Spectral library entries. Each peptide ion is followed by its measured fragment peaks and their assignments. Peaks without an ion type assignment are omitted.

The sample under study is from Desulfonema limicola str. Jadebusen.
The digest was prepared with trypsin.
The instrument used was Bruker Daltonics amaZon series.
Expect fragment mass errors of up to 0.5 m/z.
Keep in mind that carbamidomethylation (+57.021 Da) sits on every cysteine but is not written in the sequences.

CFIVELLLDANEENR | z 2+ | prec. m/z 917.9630
- (988.67, 100) b8
- (960.52, 96) y8
- (847.45, 20) y7
- (943.46, 14) y8-NH3
- (732.28, 11) y6
- (875.59, 10) b7
- (547.34, 7) y4
- (762.41, 5) b6
- (661.44, 5) y5
- (1073.51, 4) y9
- (418.31, 4) y3
- (502.21, 4) b4-H2O
- (1660.79, 4) b14
Assignment confidence: 0.99

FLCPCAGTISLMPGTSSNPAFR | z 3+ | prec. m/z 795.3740
- (1033.68, 100) y10
- (676.26, 43) b12++
- (610.85, 41) b11++
- (1351.78, 31) b12
- (1034.68, 30) y10 iso1
- (948.03, 28) b18++
- (691.56, 28) y6
- (847.49, 17) b16++
- (490.31, 16) y4
- (554.44, 16) b10++
- (854.19, 15) y17++
- (604.50, 14) y5
- (1119.01, 13) y21++
- (601.92, 12) b11-H2O++
- (1002.61, 12) b9-H2O
- (1220.61, 12) b11
- (760.41, 10) y7-H2O
- (907.41, 9) b8
- (421.35, 9) b3
- (1164.79, 8) y11
- (845.02, 8) y17-H2O++
- (1016.61, 8) y10-NH3
- (1062.61, 8) y20++
- (973.49, 7) y19-H2O++
Assignment confidence: 0.99